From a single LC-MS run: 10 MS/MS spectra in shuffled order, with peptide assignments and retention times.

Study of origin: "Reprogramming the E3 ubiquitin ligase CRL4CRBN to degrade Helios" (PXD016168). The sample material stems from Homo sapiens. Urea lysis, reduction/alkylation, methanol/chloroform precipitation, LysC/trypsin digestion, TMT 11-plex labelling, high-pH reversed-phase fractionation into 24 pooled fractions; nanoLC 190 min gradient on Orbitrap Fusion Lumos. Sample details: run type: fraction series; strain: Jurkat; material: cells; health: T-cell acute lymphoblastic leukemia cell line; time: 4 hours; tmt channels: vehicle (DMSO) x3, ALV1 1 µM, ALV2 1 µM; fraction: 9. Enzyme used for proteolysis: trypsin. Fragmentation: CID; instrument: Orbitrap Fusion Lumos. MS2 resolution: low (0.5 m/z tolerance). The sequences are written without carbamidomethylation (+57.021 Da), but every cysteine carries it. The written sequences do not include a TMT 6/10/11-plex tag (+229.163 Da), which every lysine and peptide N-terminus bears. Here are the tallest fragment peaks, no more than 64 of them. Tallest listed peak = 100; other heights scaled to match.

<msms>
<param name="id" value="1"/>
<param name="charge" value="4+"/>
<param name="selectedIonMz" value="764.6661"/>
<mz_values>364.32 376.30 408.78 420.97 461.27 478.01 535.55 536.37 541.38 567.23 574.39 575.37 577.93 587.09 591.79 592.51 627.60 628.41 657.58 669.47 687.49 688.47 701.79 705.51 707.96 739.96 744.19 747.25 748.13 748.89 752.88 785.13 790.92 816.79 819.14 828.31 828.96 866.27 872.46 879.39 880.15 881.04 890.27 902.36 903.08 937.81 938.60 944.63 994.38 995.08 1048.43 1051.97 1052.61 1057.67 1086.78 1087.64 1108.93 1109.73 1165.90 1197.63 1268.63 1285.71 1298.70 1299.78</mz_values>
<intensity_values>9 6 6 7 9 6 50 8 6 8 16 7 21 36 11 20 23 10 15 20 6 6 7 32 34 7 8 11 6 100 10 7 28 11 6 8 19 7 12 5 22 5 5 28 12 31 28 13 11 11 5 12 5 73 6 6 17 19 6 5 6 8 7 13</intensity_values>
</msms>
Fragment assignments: y5 461.27; y6 +L 574.39; y7 +I 687.49; y11 1086.78; y13 +PD 1298.70; y14²⁺ +K 828.96; y15²⁺ +F 902.36; y16²⁺ +A 937.81; y17²⁺ +I 994.38; y18²⁺ +D 1051.97; y19²⁺ +N 1108.93; b3 +AEH 567.23; b4²⁺ +C 364.32; b5²⁺ +I 420.97; b6²⁺ +N 478.01; b7²⁺ +D 535.55; b8²⁺ +I 591.79; b9²⁺ +A 627.60; b16³⁺ 752.88; y7-H2O 669.47; b7-NH3 1052.61; y6 M+1 575.37
ID: AEHCINDIAFKPDGTQLILAAGSR (prob. 0.99)
Recorded at 132.5 min

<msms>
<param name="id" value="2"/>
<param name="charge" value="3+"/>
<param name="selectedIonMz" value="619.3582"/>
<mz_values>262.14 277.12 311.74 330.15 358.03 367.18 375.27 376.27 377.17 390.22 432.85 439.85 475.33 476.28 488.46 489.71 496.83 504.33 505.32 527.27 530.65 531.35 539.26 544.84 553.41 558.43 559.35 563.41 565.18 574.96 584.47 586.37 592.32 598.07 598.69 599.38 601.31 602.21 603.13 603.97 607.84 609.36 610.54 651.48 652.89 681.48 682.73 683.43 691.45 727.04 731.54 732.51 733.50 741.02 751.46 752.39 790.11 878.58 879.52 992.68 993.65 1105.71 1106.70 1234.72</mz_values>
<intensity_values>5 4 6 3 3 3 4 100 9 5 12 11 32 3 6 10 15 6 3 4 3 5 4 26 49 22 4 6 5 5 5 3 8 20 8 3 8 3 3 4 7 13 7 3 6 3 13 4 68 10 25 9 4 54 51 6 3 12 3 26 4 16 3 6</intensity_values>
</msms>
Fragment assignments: y1 +K 376.27; y2 +V 475.33; y3²⁺ +M(+15.99) 311.74; y4 +E 751.46; y5²⁺ +I 432.85; y6²⁺ +N 489.71; y7²⁺ +F 563.41; b3 +TLS 531.35; b5 +SI 731.54; b6 +F 878.58; b6²⁺ 439.85; b7 +N 992.68; b7²⁺ 496.83; b8 +I 1105.71; b8²⁺ 553.41; b9 +E 1234.72; b10²⁺ +M(+15.99) 691.45; b11²⁺ +V 741.02; y1 M+1 377.17; y2 M+1 476.28; b5 M+1 732.51; y4 M+1 752.39; b6 M+1 879.52; b7 M+1 993.65; b8 M+1 1106.70
ID: TLSSIFNIEM(+15.99)VK (prob. 0.99)
Recorded at 184.8 min

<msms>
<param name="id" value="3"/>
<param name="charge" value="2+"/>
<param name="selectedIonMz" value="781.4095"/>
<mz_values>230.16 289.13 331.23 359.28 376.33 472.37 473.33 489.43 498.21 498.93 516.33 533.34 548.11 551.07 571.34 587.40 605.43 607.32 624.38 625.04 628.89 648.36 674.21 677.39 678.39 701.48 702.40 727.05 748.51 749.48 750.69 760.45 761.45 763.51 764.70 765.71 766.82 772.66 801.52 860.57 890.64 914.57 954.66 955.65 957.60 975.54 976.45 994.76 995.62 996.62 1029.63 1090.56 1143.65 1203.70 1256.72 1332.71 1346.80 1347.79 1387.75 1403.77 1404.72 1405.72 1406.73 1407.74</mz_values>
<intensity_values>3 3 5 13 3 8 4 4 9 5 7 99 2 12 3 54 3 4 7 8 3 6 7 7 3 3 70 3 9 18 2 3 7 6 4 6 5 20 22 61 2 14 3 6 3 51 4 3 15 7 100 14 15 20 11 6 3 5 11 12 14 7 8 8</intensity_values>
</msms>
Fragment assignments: y4 533.34; y5 +D 648.36; y6 +I 761.45; y7 +V 860.57; y8 +D 975.54; y9 +D 1090.56; y10 +L 1203.70; b1 +E 359.28; b2 +L 472.37; b3 +D 587.40; b4 +D 702.40; b5 +V 801.52; b6 +I 914.57; b7 +D 1029.63; b8 +N 1143.65; b9 +I 1256.72; b10 +M 1387.75; y2-NH3 289.13; y4-NH3 516.33; y8-H2O 957.60; a1 331.23; p-H2O²⁺ 772.66; y8 M+1 976.45
ID: ELDDVIDNIMR (prob. 0.99)
Recorded at 171.7 min

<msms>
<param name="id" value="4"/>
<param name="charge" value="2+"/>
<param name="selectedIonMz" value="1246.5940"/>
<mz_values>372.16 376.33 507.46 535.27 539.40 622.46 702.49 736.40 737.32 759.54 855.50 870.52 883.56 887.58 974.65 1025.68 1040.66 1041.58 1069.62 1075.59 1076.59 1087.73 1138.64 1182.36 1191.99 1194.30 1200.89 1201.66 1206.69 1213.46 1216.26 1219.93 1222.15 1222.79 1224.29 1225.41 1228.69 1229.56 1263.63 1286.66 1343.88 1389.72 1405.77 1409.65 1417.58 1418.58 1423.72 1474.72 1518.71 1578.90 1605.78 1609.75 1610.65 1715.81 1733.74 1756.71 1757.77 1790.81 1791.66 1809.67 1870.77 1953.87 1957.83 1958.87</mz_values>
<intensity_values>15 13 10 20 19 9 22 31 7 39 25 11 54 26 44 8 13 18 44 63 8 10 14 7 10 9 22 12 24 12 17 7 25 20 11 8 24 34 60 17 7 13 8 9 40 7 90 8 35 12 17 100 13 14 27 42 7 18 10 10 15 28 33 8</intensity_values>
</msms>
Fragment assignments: y1 +K 376.33; y2 +Y 539.40; y3 +Y 702.49; y4 +G 759.54; y5 +Q 887.58; y6 +S 974.65; y7 +T 1075.59; y8 +M 1206.69; y9 +G 1263.63; y10 +C 1423.72; y11 +W 1609.75; y12 +F 1756.71; y13 +N 1870.77; y14 +S 1957.83; b2 +AA 372.16; b3 +Y 535.27; b4 +S 622.46; b5 +N 736.40; b6 +F 883.56; b7 +W 1069.62; b8 +C 1229.56; b9 +G 1286.66; b10 +M 1417.58; b11 +T 1518.71; b12 +S 1605.78; b13 +Q 1733.74; b14 +G 1790.81; b15 +Y 1953.87; y5-NH3 870.52; y10-H2O 1405.77; y16-H2O²⁺ 1087.73; b13-H2O 1715.81; a3 507.46; a6 855.50; a7 1041.58; a10 1389.72; b5 M+1 737.32; y7 M+1 1076.59; b10 M+1 1418.58; y11 M+1 1610.65; y12 M+1 1757.77; b14 M+1 1791.66; y14 M+1 1958.87
ID: AAYSNFWCGMTSQGYYK (prob. 0.99)
Recorded at 162.7 min

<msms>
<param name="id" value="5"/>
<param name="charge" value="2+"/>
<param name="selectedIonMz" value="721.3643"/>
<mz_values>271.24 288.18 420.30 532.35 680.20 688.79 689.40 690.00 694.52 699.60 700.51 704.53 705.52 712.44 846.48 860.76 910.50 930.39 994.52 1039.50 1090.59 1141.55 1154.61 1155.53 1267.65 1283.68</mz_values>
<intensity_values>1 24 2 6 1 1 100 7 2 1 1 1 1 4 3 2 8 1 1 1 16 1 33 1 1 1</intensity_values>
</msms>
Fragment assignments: y2 +IR 288.18; y4 +ED 532.35; b6 910.50; b7 +E 1039.50; b8 +D 1154.61; b9 +I 1267.65; a2 420.30; p-H2O²⁺ 712.44; b8 M+1 1155.53
ID: AFM(+15.99)VTDEDIR (prob. 0.99)
Recorded at 62.0 min

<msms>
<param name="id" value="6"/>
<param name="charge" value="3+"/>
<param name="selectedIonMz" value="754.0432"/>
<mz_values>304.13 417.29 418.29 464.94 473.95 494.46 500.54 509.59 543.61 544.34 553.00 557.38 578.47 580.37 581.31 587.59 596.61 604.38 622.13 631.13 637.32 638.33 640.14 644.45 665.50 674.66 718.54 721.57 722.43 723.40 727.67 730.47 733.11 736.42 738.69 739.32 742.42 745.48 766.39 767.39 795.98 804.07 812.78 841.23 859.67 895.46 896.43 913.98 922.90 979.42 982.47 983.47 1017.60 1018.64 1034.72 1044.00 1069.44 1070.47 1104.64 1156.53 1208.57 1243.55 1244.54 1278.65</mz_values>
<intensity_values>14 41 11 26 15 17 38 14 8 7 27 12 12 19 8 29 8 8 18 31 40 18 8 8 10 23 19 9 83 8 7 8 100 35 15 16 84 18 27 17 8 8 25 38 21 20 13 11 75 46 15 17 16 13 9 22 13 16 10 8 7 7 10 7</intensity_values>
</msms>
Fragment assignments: y2 +ER 304.13; y3 +L 417.29; y4 +Y 580.37; y5 +G 637.32; y6 +E 766.39; y7 +E 895.46; y8 +S 982.47; y9 +S 1069.44; y10 +S 1156.53; y11 +S 1243.55; b3 +ITL 557.38; b4 +S 644.45; b6 +SQ 859.67; b8 +SA 1017.60; b9 +S 1104.64; b9²⁺ 553.00; b10²⁺ +S 596.61; b11 +S 1278.65; b11²⁺ 640.14; b14²⁺ +SEE 812.78; b15²⁺ +G 841.23; b16²⁺ +Y 922.90; b17²⁺ +L 979.42; b18²⁺ +E 1044.00; b10-H2O²⁺ 587.59; b11-H2O²⁺ 631.13; b18-H2O²⁺ 1034.72; y3 M+1 418.29; y4 M+1 581.31; y5 M+1 638.33; y6 M+1 767.39; y7 M+1 896.43; b8 M+1 1018.64
ID: ITLSSQSASSSSEEGYLER (prob. 0.99)
Recorded at 77.5 min

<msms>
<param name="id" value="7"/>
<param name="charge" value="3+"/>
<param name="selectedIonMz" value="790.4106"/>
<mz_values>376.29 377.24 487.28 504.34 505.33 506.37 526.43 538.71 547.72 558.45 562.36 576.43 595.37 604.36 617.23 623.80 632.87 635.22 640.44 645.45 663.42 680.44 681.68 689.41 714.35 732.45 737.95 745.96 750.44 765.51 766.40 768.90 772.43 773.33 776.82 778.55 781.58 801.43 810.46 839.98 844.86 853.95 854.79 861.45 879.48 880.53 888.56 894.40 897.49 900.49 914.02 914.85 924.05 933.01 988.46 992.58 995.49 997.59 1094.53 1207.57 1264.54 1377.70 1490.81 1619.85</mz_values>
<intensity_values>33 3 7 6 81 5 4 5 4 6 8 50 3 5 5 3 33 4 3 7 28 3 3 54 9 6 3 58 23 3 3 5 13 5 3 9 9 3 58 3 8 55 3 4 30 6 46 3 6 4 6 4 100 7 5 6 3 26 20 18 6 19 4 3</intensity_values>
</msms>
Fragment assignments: y1 +K 376.29; y2 +E 505.33; y3 +A 576.43; y4 +S 663.42; y5 +S 750.44; y6 +E 879.48; y7 +L 992.58; b1 +M(+15.99) 377.24; b3 +EE 635.22; b6 +DGS 894.40; b7 +T 995.49; b8 +V 1094.53; b9 +L 1207.57; b9²⁺ 604.36; b10 +G 1264.54; b10²⁺ 632.87; b11 +L 1377.70; b11²⁺ 689.41; b12 +L 1490.81; b12²⁺ 745.96; b14²⁺ +ES 853.95; b15²⁺ +S 897.49; y2-H2O 487.28; y3-H2O 558.45; y4-H2O 645.45; y6-H2O 861.45; b3-H2O 617.23; b9-H2O²⁺ 595.37; b10-H2O²⁺ 623.80; b11-H2O²⁺ 680.44; b15-H2O²⁺ 888.56; y14²⁺ or b13²⁺ 810.46; y6 M+1 880.53
ID: M(+15.99)EEDGSTVLGLLESSAEK (prob. 0.99)
Recorded at 176.0 min

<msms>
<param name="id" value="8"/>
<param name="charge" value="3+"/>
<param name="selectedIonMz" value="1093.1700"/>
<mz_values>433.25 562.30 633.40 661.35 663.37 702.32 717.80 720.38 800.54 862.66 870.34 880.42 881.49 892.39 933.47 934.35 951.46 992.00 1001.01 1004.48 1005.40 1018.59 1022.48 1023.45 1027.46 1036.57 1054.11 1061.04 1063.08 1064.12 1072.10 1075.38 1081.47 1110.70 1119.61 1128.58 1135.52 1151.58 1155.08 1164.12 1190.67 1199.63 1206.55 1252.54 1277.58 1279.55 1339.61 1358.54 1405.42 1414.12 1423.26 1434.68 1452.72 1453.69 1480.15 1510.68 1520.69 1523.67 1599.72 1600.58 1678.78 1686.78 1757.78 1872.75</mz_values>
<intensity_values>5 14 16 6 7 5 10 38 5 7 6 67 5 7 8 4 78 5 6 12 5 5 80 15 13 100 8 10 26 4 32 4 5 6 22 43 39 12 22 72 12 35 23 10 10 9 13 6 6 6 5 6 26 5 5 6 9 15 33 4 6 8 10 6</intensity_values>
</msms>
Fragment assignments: y4 433.25; y6 +TE 663.37; y8 +CG 880.42; y9 +A 951.46; y10 +A 1022.48; y11 +L 1135.52; y12 +A 1206.55; y13 +A 1277.58; y15 +DQ 1520.69; y17 +SA 1678.78; b5 633.40; b8 +SGD 892.39; b10 +MQ 1151.58; b11 +T 1252.54; b12 +S 1339.61; b13 +L 1452.72; b14 +F 1599.72; b15 +S 1686.78; b16 +A 1757.78; b17 +D 1872.75; b18²⁺ +Q 1001.01; b19²⁺ +A 1036.57; b20²⁺ +A 1072.10; b22²⁺ +LA 1164.12; b23²⁺ +A 1199.63; b27²⁺ 1423.26; b28²⁺ +N 1480.15; b29²⁺ +S 1523.67; y9-H2O 933.47; b13-H2O 1434.68; b16-H2O²⁺ 870.34; b18-H2O²⁺ 992.00; b19-H2O²⁺ 1027.46; b20-H2O²⁺ 1063.08; b22-H2O²⁺ 1155.08; b23-H2O²⁺ 1190.67; b27-H2O²⁺ 1414.12; y5 or b4 562.30; y7 or b6 720.38; y10-H2O or y20-H2O²⁺ 1004.48; b21-H2O²⁺ or y22-NH3²⁺ 1119.61; y25²⁺ or b24²⁺ 1279.55; y8 M+1 881.49; y9-H2O M+1 934.35; b13 M+1 1453.69; b14 M+1 1600.58
ID: SSSAASGDMQTSLFSADQAALAACGTENSGR (prob. 0.99)
Recorded at 122.6 min

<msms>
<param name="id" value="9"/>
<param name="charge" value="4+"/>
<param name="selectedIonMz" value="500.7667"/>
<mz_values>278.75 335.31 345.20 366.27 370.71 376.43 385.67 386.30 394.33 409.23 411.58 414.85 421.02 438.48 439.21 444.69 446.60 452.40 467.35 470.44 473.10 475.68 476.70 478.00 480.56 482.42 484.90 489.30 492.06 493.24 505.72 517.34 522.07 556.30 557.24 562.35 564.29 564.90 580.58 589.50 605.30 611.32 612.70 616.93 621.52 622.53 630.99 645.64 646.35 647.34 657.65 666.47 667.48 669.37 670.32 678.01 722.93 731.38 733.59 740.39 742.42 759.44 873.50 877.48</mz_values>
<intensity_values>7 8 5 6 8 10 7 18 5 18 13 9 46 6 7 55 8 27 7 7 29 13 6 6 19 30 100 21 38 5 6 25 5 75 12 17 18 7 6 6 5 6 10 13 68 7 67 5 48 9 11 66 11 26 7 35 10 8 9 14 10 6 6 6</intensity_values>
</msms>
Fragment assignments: y3 +M(+15.99)SR 409.23; y4 +F 556.30; y4²⁺ 278.75; y5 +L 669.37; y6 +A 740.39; y7 +H 877.48; y7²⁺ 439.21; y9²⁺ +HL 564.29; y10²⁺ +N 621.52; y11²⁺ +I 678.01; y11³⁺ 452.40; y12²⁺ +E 742.42; b2 +VG 386.30; b3 +M 517.34; b4 +E 646.35; b5 +I 759.44; b6 +N 873.50; b7²⁺ +H 505.72; b8²⁺ +L 562.35; b9²⁺ +H 630.99; b9³⁺ 421.02; b10²⁺ +A 666.47; b10³⁺ 444.69; b11²⁺ +L 722.93; b11³⁺ 482.42; y12-H2O²⁺ 733.59; a3 489.30; y4 M+1 557.24; b4 M+1 647.34; y5 M+1 670.32
ID: VGMEINHLHALFM(+15.99)SR (prob. 0.99)
Recorded at 115.4 min

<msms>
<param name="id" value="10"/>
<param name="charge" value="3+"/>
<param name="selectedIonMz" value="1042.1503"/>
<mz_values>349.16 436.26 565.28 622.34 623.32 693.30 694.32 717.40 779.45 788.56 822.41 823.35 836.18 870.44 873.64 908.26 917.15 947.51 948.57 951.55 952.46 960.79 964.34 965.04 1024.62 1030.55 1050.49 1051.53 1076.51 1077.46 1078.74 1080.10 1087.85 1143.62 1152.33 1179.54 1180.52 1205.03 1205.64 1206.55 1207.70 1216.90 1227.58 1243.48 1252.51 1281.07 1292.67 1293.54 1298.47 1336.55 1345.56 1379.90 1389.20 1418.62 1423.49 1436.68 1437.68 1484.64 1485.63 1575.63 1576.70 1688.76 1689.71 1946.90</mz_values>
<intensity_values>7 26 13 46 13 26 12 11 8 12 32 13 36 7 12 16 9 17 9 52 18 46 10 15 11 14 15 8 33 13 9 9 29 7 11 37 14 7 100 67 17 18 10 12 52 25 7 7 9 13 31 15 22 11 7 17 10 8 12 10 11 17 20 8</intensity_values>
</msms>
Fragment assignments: y3 +SSR 349.16; y4 +S 436.26; y5 +E 565.28; y6 +G 622.34; y7 +A 693.30; y8 +E 822.41; y9 +E 951.55; y10 +V 1050.49; y11 +E 1179.54; y12 +L 1292.67; y14 +GS 1436.68; y19²⁺ 960.79; b4 717.40; b6 +TE 947.51; b7 +E 1076.51; b8 +E 1205.64; b12 1575.63; b12²⁺ 788.56; b13 +L 1688.76; b14²⁺ +G 873.64; b15²⁺ +S 917.15; b18²⁺ +LEV 1087.85; b19²⁺ +E 1152.33; b20²⁺ +E 1216.90; b21²⁺ +A 1252.51; b22²⁺ +G 1281.07; b23²⁺ +E 1345.56; b13-H2O²⁺ 836.18; b15-H2O²⁺ 908.26; b18-H2O²⁺ 1078.74; b24-H2O²⁺ 1379.90; y6 M+1 623.32; y7 M+1 694.32; y8 M+1 823.35; b6 M+1 948.57; y9 M+1 952.46; y10 M+1 1051.53; b7 M+1 1077.46; y11 M+1 1180.52; b8 M+1 1206.55; y12 M+1 1293.54; y14 M+1 1437.68; b12 M+1 1576.70
ID: QLDMTEEEPDGTLGSLEVEEAGESSSR (prob. 0.99)
Recorded at 126.4 min